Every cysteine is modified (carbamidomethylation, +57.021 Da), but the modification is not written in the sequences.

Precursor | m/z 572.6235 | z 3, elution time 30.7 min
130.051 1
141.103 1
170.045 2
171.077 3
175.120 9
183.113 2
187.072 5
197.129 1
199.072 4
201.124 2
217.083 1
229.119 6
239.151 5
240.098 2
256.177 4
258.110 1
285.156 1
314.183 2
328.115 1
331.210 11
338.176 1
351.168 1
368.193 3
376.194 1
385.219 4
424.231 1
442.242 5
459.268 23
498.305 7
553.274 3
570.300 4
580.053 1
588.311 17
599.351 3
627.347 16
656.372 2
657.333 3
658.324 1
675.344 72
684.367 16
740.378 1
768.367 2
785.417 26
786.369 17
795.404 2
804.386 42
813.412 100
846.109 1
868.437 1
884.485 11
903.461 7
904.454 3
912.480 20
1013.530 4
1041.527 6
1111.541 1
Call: VRELEGEVESEQK[Formyl]R
Conf.: 90%
Calculated mass: 1714.8486 Da; Mass error: +0.0 ppm; Intensity explained: 93%; Backbone bonds with an ion: 12 of 13; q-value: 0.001; Observed mass: 1714.849 Da; Stretches of unproven order: V1-R2
Peak identities:
175.12  y1
187.07  EG internal
199.07  ES-18 internal
201.12  EV-28 internal
217.08  ES internal
229.12  EV internal
239.15  b2-17
240.10  EQ-18 internal
256.18  b2
258.11  EQ internal
285.16  QK[Formyl] internal
331.21  y2
338.18  y5(2+)
368.19  b3-17
385.22  b3
442.24  y3-17
459.27  y3
498.31  b4
570.30  y4-18
588.31  y4
599.35  a5
627.35  b5
656.37  a6
657.33  y5-18
675.34  y5
684.37  b6
785.42  a7
786.37  y6-18
795.40  b7-18
804.39  y6
813.41  b7
884.49  a8
903.46  y7
912.48  b8
1013.53  a9
1041.53  b9

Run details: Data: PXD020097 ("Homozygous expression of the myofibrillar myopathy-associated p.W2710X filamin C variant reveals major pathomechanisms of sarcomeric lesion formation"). The sample derives from Mus musculus. Experimental condition: material: soleus muscle fiber sarcoplasm, laser-microdissected; extract: tryptic digest. The enzyme used for digestion was trypsin. The instrument in this experiment was Q Exactive.